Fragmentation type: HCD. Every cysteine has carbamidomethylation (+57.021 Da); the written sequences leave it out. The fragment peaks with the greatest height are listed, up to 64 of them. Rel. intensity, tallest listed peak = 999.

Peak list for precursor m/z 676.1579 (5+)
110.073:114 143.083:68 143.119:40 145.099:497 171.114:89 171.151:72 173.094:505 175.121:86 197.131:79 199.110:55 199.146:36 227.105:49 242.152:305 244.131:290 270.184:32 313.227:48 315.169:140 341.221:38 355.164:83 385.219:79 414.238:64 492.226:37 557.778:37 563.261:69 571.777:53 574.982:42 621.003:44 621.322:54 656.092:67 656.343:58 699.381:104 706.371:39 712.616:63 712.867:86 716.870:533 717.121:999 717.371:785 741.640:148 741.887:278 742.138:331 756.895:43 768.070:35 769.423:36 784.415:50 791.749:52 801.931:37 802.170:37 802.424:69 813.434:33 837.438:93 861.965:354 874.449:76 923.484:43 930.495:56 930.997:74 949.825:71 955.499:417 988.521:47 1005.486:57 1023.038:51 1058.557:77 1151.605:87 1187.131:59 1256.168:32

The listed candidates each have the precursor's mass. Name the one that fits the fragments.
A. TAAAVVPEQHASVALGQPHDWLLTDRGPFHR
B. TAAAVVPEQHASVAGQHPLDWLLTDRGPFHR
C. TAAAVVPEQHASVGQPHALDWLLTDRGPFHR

Pick B, TAAAVVPEQHASVAGQHPLDWLLTDRGPFHR.

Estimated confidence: 0.99
Peak assignments:
173.094	b2
145.099	a2
955.499	y25+++
861.965	y14++
242.152	internal AAV
244.131	b3
315.169	b4
110.073	imm. H
699.381	y11++
837.438	y22+++
1151.605	y20++
175.121	y1
355.164	internal PEQ
385.219	y6++
1058.557	y18++
930.997	y15++ 13C
563.261	internal PEQHA
414.238	b5
1187.131	y21++
930.495	y15++
791.749	y21+++
1023.038	y17++
988.521	y26+++
756.895	y12++
574.982	y14+++
341.221	internal AAVV
492.226	internal PEQH
769.423	y6
768.070	y20+++
813.434	y13++
270.184	internal AVV